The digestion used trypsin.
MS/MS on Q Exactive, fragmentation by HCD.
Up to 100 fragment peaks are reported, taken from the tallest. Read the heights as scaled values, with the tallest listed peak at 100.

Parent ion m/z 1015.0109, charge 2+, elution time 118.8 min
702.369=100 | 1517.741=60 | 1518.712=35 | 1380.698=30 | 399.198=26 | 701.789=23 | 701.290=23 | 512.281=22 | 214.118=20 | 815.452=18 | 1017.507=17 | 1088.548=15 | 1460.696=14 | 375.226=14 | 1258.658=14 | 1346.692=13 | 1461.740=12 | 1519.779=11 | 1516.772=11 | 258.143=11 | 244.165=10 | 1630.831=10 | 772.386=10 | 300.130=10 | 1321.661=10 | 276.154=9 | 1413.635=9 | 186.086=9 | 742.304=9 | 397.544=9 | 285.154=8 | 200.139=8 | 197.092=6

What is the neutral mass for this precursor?
Evaluating 2 × (m/z − 1.00728) gives 2028.007 Da.

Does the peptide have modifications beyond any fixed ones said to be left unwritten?
Yes, deamidation on N7.

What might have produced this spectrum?
VNANIGN(deam)SGLASDIPTEVEK - strong, 95%

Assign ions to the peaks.
y6 = 702.369 | y15 = 1517.741 | b4 = 399.198 | b5 = 512.281 | b2 = 214.118 | y7 = 815.452 | y9 = 1017.507 | y10 = 1088.548 | y14 = 1460.696 | y3 = 375.226 | y12 = 1258.658 | y2-18 = 258.143 | y16 = 1630.831 | int. NAN = 300.130 | y2 = 276.154 | int. NA = 186.086 | b3 = 285.154 | b2-17 = 197.092

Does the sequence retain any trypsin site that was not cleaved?
It has none.